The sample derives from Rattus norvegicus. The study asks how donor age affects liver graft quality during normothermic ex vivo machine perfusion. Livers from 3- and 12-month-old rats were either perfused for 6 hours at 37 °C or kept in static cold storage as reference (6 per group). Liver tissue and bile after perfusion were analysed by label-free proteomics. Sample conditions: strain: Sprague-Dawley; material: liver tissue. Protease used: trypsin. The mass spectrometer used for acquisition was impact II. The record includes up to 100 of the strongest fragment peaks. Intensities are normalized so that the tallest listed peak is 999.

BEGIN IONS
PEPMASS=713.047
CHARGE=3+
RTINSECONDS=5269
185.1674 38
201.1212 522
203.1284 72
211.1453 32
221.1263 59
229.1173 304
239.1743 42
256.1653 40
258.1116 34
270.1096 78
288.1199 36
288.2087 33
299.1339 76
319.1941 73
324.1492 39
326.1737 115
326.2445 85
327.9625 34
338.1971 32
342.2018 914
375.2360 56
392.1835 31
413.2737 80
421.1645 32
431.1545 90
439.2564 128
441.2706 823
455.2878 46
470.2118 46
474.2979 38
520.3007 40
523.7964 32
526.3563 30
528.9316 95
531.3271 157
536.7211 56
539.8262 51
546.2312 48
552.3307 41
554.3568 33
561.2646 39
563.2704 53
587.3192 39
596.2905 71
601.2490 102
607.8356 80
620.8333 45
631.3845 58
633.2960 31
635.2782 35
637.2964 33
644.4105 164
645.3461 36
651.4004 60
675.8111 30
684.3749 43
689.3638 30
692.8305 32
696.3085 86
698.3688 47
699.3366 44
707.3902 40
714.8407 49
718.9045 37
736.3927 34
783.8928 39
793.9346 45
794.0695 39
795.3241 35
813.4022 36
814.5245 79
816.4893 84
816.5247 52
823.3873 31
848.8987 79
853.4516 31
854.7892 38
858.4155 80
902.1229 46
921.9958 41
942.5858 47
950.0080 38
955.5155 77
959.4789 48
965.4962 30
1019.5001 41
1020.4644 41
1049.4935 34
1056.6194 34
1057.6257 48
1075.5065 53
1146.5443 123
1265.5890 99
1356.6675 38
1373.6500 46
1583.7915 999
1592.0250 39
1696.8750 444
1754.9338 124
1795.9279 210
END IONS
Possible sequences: {"DILVLPLDLADTSSHDIATK": "confident, 99%"}
Modifications: none | Observed mass: 2136.119 Da | Order not fixed by the main ion series: D1-I2, D8-D11, H15-D16, A18-K20
What each peak is: 201.1212 = a2 | 211.1453 = int LP | 229.1173 = b2 | 270.1096 = int ADT-H2O | 288.1199 = int ADT | 319.1941 = y3 | 326.1737 = int PLD | 326.2445 = int ILV | 342.2018 = b3 | 413.2737 = a4 | 439.2564 = int LPLD | 441.2706 = b4 | 526.3563 = a5 | 554.3568 = b5 | 651.4004 = b6 | 684.3749 = y6 | 783.8928 = y15-NH3++ | 853.4516 = b16++ | 858.4155 = y8 | 959.4789 = y9 | 1373.6500 = y13 | 1583.7915 = y15 | 1696.8750 = y16 | 1795.9279 = y17